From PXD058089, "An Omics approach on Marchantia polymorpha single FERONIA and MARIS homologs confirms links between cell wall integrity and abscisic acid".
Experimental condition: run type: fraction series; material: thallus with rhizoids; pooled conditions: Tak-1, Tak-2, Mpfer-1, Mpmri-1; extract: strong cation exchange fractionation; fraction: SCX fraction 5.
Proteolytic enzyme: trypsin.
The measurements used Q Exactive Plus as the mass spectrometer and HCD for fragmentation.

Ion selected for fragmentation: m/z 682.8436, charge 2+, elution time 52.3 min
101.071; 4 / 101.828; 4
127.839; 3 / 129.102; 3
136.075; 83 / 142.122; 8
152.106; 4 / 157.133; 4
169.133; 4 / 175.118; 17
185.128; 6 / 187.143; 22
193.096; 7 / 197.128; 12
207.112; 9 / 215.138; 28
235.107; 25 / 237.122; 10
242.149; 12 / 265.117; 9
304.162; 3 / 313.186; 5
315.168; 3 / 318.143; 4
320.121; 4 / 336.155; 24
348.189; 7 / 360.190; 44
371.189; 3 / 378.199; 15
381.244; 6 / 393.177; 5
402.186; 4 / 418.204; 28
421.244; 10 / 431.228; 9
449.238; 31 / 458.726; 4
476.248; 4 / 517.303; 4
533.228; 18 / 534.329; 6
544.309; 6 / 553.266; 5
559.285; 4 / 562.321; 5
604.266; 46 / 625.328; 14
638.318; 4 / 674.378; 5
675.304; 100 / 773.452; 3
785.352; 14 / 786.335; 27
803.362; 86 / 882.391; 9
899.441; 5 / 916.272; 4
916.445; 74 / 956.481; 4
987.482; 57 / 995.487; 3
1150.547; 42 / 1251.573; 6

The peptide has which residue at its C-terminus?
Arginine, i.e. R.

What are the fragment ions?
175.118	y1 +R
304.162	y2 +E
418.204	y3 +N
533.228	y4 +D
604.266	y5 +A
675.304	y6 +A
803.362	y7 +Q
402.186	y7(2+)
916.445	y8 +L
458.726	y8(2+)
987.482	y9 +A
1150.547	y10 +Y
215.138	b2 +LT
378.199	b3 +Y
449.238	b4 +A
562.321	b5 +L
785.352	y7-18
786.335	y7-17
393.177	y7-18(2+)
197.128	b2-18
360.190	b3-18
431.228	b4-18
544.309	b5-18
187.143	a2
421.244	a4
534.329	a5
157.133	internal AL-28
185.128	internal AL
207.112	internal YA-28
235.107	internal YA
237.122	internal TY-28
242.149	internal LQ
265.117	internal TY
313.186	internal ALQ
318.143	internal TYA-18
336.155	internal TYA
348.189	internal YAL
476.248	internal YALQ
101.071	imm Q
136.075	imm Y

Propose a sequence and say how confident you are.
* LTYALQAADNER 99%

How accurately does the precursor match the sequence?
Error -0.4 ppm vs. calculated m/z 682.8439.